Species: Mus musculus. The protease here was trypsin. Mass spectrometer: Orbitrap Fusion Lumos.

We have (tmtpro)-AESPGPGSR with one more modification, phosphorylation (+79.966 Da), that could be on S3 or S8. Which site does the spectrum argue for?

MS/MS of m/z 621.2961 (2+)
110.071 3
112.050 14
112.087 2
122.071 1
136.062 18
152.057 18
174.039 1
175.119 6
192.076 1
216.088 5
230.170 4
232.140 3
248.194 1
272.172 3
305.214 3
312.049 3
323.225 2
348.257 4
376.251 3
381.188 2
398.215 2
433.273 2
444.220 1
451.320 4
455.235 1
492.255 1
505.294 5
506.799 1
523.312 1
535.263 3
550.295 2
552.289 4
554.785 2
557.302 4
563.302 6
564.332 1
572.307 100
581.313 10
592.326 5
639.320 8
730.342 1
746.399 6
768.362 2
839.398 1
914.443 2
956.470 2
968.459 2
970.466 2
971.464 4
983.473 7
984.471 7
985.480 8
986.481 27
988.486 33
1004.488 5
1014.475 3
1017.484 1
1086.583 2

The modified residue is S8: (tmtpro)-AESPGPGS(ph)R. Looking at b3 at 592.326 and b5 at 746.399, the match is with S8, not with S3.

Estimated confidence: secure
Peaks accounted for: 112.087 = imm R-17, 175.119 = y1, 305.214 = cleaved tag, 348.257 = a1, 376.251 = b1, 398.215 = y4-98, 455.235 = y5-98, 505.294 = b2, 552.289 = y6-98, 564.332 = a3, 572.307 = precursor-98^2, 592.326 = b3, 639.320 = y7-98, 746.399 = b5, 768.362 = y8-98